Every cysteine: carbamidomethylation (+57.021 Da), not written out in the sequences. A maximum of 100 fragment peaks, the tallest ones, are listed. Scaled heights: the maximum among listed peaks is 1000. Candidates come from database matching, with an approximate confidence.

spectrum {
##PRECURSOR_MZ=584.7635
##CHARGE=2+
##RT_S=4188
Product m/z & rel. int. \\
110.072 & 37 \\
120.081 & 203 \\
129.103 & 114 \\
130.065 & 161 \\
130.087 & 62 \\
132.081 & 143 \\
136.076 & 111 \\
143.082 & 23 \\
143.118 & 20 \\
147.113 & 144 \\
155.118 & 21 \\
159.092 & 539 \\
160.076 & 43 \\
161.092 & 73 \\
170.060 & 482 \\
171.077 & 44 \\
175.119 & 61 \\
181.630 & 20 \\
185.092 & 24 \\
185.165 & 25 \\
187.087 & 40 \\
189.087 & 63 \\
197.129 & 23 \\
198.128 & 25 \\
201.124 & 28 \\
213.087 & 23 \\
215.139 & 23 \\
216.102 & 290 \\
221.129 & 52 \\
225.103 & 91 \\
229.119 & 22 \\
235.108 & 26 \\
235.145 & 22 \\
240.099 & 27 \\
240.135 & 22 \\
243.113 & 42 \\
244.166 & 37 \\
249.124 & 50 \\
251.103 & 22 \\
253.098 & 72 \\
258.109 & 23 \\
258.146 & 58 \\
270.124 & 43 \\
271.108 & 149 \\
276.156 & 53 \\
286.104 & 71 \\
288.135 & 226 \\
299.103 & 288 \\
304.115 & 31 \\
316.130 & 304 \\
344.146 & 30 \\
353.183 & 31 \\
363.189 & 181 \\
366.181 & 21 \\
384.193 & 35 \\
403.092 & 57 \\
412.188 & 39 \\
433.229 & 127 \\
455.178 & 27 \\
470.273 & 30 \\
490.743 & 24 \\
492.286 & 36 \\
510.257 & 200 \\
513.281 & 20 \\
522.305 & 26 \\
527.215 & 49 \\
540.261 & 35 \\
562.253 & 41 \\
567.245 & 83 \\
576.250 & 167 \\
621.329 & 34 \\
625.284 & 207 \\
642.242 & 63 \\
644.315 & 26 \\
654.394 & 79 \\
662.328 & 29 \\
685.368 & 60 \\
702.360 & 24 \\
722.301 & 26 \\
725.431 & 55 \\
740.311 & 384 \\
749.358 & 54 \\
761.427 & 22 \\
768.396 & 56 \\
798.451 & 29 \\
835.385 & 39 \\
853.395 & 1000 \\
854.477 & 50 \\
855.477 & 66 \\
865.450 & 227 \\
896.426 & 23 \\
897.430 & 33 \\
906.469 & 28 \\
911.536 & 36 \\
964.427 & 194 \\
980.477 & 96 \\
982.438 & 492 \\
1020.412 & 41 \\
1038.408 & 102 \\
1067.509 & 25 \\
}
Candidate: WELDDFSEK [99%]
Modifications: none
Backbone bonds with an ion: 8 of 8
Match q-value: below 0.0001
Neutral mass: 1167.512 Da
Residues the ladder does not order: none
Peak labels:
- y1, 147.113
- y2, 276.156
- y3, 363.189
- y4, 510.257
- y5, 625.284
- y6, 740.311
- y7, 853.395
- y8, 982.438
- b2, 316.130
- y1-H2O, 129.103
- y1-NH3, 130.087
- y2-H2O, 258.146
- y6-H2O, 722.301
- y7-H2O, 835.385
- y8-H2O, 964.427
- a2, 288.135
- p-NH3²⁺, 576.250
- int(LD-CO), 201.124
- int(LD), 229.119
- int(FS), 235.108
- int(LDD), 344.146
- immonium F, 120.081
- immonium W, 159.092
Likely interfering peptide: TSDPFETMLK, 2+, precursor 584.78. Ions: b2 189.087, b3 304.115, y4 492.286, y5 621.329, y6 768.396, y7 865.450, y8 980.477, y9 1067.509

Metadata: The biological material was derived from Cricetulus griseus. Proteins were cut into peptides with trypsin. Acquisition: HCD on Orbitrap Eclipse.